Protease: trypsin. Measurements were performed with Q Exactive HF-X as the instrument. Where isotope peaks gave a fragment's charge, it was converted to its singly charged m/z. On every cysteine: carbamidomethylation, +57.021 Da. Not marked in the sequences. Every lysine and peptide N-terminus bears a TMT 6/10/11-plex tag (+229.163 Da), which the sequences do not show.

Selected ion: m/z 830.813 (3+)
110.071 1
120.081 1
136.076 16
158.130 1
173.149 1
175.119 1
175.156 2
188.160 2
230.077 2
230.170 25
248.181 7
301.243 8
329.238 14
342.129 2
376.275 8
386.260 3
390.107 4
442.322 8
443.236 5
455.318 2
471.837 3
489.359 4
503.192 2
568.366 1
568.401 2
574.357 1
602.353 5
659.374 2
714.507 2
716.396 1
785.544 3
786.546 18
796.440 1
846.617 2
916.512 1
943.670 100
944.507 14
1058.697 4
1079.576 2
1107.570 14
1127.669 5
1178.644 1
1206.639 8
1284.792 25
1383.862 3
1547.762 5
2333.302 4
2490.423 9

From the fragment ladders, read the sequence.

A precursor at m/z 830.813 with charge 3+ means a neutral mass of 2489.417 Da.

From the C-terminus, the y series, with water plus one proton (19.018) as its origin:
y1 376.275: +357.257 = K(+229.16)
y2 489.359: +113.084 = L/I
y3 846.617: +357.258 = K(+229.16)
y4 943.670: +97.053 = P
y5 1058.697: +115.027 = D
y7 1284.792: +226.095 = a gap that could be E + P
y8 1383.862: +99.070 = V
Whole peptide (MH+) minus the last y ion: 1106.56 = residues left unassigned

For the b series, read from the N-terminus and start from a proton (1.007):
b1 329.238: +328.231 = V with the terminal +229.16
b2 442.322: +113.084 = L/I
b3 602.353: +160.031 = C(+57.02)
b4 659.374: +57.021 = G
b5 716.396: +57.022 = G
b7 944.507: +228.111 = a gap that could be D + L/I, or E + V, or M + P
b8 1107.570: +163.063 = Y
b9 1206.639: +99.069 = V
b? 1547.762: +341.123 = residues left unassigned

Combined: VLCGG[gap 228.111]YV[gap 226.095]DPKLK. These steps give only the mass of each gap. Leu and Ile weigh the same, so both are written L.

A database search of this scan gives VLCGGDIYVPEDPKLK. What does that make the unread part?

- DI: calculated 228.111, observed 228.111
- PE: calculated 226.095, observed 226.095
The whole peptide comes to 2489.417 Da, against 2489.417 measured.

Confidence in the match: 0.99
Ions assigned:
376.275 y1 +K
489.359 y2 +L
846.617 y3 +K
943.670 y4 +P
1058.697 y5 +D
1284.792 y7 +PE
1383.862 y8 +V
329.238 b1 +V
442.322 b2 +L
602.353 b3 +C
659.374 b4 +G
716.396 b5 +G
944.507 b7 +DI
1107.570 b8 +Y
1206.639 b9 +V
1547.762 b12 +PED
301.243 a1
574.357 a3
916.512 a7
1079.576 a8
1178.644 a9
2490.423 prec
230.077 int GGD
342.129 int PED
390.107 int CGGD
455.318 int PK
568.401 int PKL
796.440 int PEDPK
136.076 imm(Y)
230.170 cleaved tag